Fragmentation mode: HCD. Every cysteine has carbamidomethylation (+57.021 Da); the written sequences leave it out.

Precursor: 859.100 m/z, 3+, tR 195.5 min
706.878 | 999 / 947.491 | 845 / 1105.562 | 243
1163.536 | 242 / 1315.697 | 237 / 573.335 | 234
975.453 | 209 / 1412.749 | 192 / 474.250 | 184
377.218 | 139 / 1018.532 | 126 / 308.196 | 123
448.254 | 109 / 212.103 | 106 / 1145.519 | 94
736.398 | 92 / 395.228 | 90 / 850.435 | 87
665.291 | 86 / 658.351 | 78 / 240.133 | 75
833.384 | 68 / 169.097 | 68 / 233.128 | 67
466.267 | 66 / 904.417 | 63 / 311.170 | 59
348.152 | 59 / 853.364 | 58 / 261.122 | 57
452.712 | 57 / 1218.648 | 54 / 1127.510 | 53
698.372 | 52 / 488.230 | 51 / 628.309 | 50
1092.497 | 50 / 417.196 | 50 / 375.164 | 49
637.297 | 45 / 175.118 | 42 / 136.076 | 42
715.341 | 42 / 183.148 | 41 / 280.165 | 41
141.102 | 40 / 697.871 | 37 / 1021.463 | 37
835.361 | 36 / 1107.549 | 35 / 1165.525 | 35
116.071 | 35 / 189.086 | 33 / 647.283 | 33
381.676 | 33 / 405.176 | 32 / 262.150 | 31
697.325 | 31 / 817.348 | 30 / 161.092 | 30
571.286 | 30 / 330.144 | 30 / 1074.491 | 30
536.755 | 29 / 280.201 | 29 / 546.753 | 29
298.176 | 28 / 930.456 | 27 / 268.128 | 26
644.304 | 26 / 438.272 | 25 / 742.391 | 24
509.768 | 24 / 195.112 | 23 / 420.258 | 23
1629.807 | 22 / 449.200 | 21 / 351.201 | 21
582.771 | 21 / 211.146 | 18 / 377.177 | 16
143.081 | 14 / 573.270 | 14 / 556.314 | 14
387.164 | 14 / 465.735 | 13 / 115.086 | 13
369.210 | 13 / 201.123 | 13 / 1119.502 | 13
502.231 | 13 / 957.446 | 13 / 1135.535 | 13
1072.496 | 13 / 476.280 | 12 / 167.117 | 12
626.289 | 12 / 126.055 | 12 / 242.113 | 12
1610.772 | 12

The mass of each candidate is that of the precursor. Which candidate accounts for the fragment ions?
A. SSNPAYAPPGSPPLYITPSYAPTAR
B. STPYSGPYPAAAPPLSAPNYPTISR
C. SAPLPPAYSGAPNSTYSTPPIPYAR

B

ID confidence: 99%
Assignments:
ion	m/z
y1	175.118
y2	262.150
y4	476.280
y5	573.335
y6	736.398
y7	850.435
y8	947.491
y8^2+	474.250
y9	1018.532
y9^2+	509.768
y10	1105.562
y11	1218.648
y12	1315.697
y12^2+	658.351
y13	1412.749
y13^2+	706.878
y14^2+	742.391
b2	189.086
b4	449.200
b8	853.364
b10	1021.463
b11	1092.497
b12	1163.536
y8-NH3	930.456
y8-NH3^2+	465.735
y13-H2O^2+	697.871
y13-NH3^2+	698.372
b3-H2O	268.128
b8-H2O	835.361
b11-H2O	1074.491
b12-H2O	1145.519
b17-H2O	1610.772
a2	161.092
a12	1135.535
internal-AA-CO	115.086
internal-PA-CO	141.102
internal-AA	143.081
internal-PP-CO	167.117
internal-PA	169.097
internal-PP	195.112
internal-LS	201.123
internal-PN	212.103
internal-PY-CO	233.128
internal-PAA	240.133
internal-SGP	242.113
internal-PY	261.122
internal-PLS-H2O	280.165
internal-PLS	298.176
internal-PPL	308.196
internal-PAAA	311.170
internal-PYS-H2O	330.144
internal-PYS	348.152
internal-PLSA	369.210
internal-PNY	375.164
internal-PPLS	395.228
internal-PYSG	405.176
internal-PPLSA	466.267
internal-PYSGP	502.231
internal-PYPAAA	571.286
internal-PYSGPY	665.291
imm(Y)	136.076